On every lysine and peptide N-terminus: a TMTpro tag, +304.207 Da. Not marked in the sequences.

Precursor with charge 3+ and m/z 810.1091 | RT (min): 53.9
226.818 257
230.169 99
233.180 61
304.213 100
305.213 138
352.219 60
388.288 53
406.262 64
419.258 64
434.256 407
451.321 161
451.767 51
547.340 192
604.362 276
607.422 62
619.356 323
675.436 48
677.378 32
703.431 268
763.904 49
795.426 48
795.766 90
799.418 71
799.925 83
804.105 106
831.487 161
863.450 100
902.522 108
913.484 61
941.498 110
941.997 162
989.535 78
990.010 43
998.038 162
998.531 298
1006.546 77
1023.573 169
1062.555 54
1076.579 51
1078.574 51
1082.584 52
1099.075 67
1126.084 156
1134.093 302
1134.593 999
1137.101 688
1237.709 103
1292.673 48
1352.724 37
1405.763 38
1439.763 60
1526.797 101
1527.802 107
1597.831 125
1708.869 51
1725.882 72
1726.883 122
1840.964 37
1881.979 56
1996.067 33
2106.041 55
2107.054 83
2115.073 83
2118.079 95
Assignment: ELGVQASSDTIGETERK
Probability: 99%
PTMs: only the fixed ones; Formula: C90[13C]14H176N24[15N]4O37; Calculated mass: 2427.3102 Da; Precursor mass error: -2.0 ppm; Explained intensity: 57%; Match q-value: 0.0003; Precursor neutral mass: 2427.305 Da
Assigned peaks: 304.21 is y2^2+, 305.21 is whole tag, 406.26 is a1, 419.26 is y4^2+, 434.26 is b1, 451.32 is y1, 547.34 is b2, 604.36 is b3, 607.42 is y2, 619.36 is y8^2+, 675.44 is a4, 703.43 is b4, 763.90 is y11^2+, 799.42 is y12^2+, 799.93 is y12^2+ isotope, 804.11 is parent-H2O^3+, 831.49 is b5, 863.45 is y13^2+, 902.52 is b6, 941.50 is y15^2+, 942.00 is y15^2+ isotope, 989.54 is y16-NH3^2+, 998.04 is y16^2+, 998.53 is y16^2+ isotope, 1006.55 is y6-NH3, 1023.57 is y6, 1076.58 is b8, 1237.71 is y8, 1292.67 is b10, 1352.72 is y9, 1405.76 is b11, 1439.76 is y10, 1526.80 is y11, 1527.80 is y11 isotope, 1597.83 is y12, 1708.87 is y13-NH3, 1725.88 is y13, 1726.88 is y13 isotope, 1881.98 is y15

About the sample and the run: The sample was prepared from Bdellovibrio bacteriovorus HD100. The sample: strain: HD100 and K-12 MG1655; material: cell pellet; genotype: wild type; medium: Ca/HEPES buffer. Proteins were cut into peptides with trypsin. Spectra were acquired on Orbitrap Fusion Lumos.